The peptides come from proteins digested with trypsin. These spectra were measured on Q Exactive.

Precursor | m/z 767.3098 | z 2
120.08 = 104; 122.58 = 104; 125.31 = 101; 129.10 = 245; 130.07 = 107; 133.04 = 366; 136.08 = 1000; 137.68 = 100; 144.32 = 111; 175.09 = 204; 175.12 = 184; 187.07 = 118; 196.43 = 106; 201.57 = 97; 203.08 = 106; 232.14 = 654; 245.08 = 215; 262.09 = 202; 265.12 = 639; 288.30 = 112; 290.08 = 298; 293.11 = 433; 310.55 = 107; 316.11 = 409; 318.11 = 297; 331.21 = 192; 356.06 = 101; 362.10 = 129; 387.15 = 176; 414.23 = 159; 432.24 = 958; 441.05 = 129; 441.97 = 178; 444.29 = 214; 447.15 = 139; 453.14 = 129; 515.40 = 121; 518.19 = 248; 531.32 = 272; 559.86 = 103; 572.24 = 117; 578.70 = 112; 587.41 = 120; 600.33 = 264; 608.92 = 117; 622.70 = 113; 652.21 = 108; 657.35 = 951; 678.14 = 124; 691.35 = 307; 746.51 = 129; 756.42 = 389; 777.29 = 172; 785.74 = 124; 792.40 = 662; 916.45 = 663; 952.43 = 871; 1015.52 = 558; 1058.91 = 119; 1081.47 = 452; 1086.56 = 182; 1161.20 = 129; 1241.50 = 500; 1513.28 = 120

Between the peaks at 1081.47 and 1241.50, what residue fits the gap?
gap=160.03; residue=cysteine (C) with carbamidomethylation; residue mass=160.03

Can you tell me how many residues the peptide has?
Residue count: 12.

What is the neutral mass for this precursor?
1532.605 Da, where the mass equals 2 times (m/z − 1.00728).

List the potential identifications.
YEC[Carbamidomethyl]EC[Carbamidomethyl]TC[Carbamidomethyl]SLVGR (99%)

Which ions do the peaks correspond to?
| m/z | ion |
|---|---|
| 175.12 | y1 |
| 232.14 | y2 |
| 331.21 | y3 |
| 444.29 | y4 |
| 531.32 | y5 |
| 691.35 | y6 |
| 792.40 | y7 |
| 952.43 | y8 |
| 1081.47 | y9 |
| 1241.50 | y10 |
| 293.11 | b2 |
| 453.14 | b3 |
| 265.12 | a2 |
| 133.04 | immonium C(cam) |
| 136.08 | immonium Y |
Probable co-eluting peptide: MADEAVC[Carbamidomethyl]VGPAPTSK, 2+, precursor 766.86. Ions: b2 203.08, b3 318.11, y4 432.24, b4 447.15, b5 518.19, y6 600.33, y7 657.35, y8 756.42, b7 777.29, y9 916.45, y10 1015.52, y11 1086.56